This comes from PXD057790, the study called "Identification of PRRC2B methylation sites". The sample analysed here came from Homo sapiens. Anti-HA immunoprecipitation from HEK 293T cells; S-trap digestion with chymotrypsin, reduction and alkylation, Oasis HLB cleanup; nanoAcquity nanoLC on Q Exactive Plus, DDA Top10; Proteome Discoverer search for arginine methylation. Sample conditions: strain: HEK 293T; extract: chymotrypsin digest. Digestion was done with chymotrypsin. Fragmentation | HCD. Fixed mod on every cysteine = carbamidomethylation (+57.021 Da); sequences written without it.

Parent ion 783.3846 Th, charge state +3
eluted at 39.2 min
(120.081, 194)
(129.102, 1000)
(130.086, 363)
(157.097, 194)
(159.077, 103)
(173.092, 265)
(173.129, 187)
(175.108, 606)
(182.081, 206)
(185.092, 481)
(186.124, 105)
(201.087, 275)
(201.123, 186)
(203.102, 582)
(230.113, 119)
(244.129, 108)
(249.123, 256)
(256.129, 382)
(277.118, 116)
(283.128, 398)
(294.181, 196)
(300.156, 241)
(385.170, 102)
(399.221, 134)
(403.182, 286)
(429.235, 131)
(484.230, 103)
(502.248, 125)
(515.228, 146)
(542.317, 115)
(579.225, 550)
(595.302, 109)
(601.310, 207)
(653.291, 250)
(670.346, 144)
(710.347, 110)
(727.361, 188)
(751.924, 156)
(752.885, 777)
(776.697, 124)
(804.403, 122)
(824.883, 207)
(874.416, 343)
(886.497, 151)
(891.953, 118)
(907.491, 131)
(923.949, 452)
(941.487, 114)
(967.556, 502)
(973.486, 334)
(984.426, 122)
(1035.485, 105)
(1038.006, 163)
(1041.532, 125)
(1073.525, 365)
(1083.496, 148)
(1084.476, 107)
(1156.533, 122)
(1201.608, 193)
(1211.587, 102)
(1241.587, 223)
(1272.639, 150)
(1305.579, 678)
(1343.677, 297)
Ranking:
* TTAEVVVTEIPKEEKDPGM(ox)GAM | moderate, 75%
* TTAEVVVTEIPKEEKDPGMGAM(ox) | very weak, 10%
These differ only in where the modification sits.
Protein match: 60 kDa heat shock protein, mitochondrial (HSPD1, P10809) | Location: 540-561 | Measured neutral mass: 2347.132 Da
Peak annotations for the first candidate: a2 (175.108), b2-H2O (185.092), b2 (203.102), b3-H2O (256.129), int AEV (300.156), b4-H2O (385.170), int AEVV (399.221), b4 (403.182), int VVTE (429.235), b5 (502.248), y6-CH4SO (515.228), y6 (579.225), y12++ (653.291), int PKEEKD (727.361), y15++ (824.883), y16++ (874.416), y17-CH4SO++ (891.953), y17++ (923.949), y18-CH4SO++ (941.487), y18++ (973.486), y19++ (1038.006), y20++ (1073.525), y12-CH4SO (1241.587), y12 (1305.579)